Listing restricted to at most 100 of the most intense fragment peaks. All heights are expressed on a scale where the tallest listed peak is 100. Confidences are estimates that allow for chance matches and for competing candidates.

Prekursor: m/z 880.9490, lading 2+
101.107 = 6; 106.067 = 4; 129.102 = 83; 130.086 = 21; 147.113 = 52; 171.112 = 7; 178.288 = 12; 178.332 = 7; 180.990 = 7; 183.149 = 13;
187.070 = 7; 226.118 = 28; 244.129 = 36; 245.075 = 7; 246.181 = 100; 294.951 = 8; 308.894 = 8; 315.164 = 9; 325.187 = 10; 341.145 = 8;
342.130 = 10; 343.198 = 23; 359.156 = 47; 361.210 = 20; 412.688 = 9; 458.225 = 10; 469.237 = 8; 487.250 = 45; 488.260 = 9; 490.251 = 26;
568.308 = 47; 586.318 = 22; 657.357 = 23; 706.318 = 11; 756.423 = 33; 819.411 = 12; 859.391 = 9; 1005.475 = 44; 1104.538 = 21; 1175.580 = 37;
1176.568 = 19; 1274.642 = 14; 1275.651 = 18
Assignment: KDDKVAVGELTDEDVK, strong; alternatively DKDKVAVGELTDEDVK, very weak
Two adjacent residues could be the other way round.
PTMs: none
Theoretical neutral mass: 1759.8840 Da
Mass error: -0.3 ppm
Cleavages seen: 12 of 15
Precursor neutral mass: 1759.883 Da
Fragment matches, assuming the first: 101.11 is a1; 129.10 is y1-H2O; 130.09 is y1-NH3; 147.11 is y1; 171.11 is internal VA; 187.07 is internal GE; 226.12 is b2-H2O; 244.13 is b2; 245.08 is internal DE; 246.18 is y2; 341.15 is b3-H2O; 342.13 is b3-NH3; 343.20 is y3-H2O; 359.16 is b3; 361.21 is y3; 458.23 is internal DDKV; 469.24 is b4-H2O; 487.25 is b4; 490.25 is y4; 568.31 is b5-H2O; 586.32 is b5; 657.36 is b6; 706.32 is y6; 756.42 is b7; 819.41 is y7; 1005.48 is y9; 1104.54 is y10; 1175.58 is y11; 1274.64 is y12; 1275.65 is y12 isotope

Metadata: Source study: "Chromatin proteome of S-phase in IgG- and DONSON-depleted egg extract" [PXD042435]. Organism of origin: Xenopus laevis. The protease used was trypsin. The peptides were measured on Orbitrap Fusion Lumos.